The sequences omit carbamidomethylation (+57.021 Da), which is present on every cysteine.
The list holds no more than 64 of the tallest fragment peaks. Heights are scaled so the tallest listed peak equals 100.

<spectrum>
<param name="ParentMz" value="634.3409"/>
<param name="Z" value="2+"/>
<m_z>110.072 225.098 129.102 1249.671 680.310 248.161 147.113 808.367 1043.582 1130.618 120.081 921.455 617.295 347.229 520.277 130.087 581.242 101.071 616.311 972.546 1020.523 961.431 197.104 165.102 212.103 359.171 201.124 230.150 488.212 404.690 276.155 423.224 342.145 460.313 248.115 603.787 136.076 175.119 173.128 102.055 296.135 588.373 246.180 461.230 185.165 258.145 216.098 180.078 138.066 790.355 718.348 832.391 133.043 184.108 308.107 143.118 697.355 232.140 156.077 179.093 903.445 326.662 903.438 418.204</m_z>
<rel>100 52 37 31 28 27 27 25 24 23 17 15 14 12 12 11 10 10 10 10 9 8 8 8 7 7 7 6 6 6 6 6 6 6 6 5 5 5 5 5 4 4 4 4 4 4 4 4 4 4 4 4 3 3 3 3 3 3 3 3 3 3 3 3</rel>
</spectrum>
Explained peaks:
  147.113 y1
  248.161 y2
  347.229 y3
  460.313 y4
  588.373 y5
  972.546 y10
  1043.582 y11
  1130.618 y12
  225.098 b2
  296.135 b3
  581.242 b7
  680.310 b8
  808.367 b9
  404.690 b9++
  921.455 b10
  461.230 b10++
  1020.523 b11
  129.102 y1-H2O
  130.087 y1-NH3
  230.150 y2-H2O
  790.355 b9-H2O
  903.445 b10-H2O
  197.104 a2
  173.128 internal-VT-CO
  201.124 internal-VT
  216.098 internal-SAG
  101.071 Q immonium
  110.072 H immonium
Match: HSAGGGNVQIVTK
P(correct): 99%
Modifications: none
Chemical formula: C53H90N18O18
Bonds covered: 9 of 12
Protein: Microtubule-associated protein (Map2, Q3TLQ0)
Organism: Mus musculus
Stretches of unproven order: G4-N7

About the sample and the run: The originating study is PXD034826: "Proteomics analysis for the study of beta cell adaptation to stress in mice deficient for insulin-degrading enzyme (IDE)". Species: Mus musculus. Sample conditions: strain: NOD; material: pancreatic islets. For digestion, trypsin was used. The instrument in this experiment was timsTOF. The peak lists were processed by MaxQuant, which moves fragments of known charge to their 1+ m/z.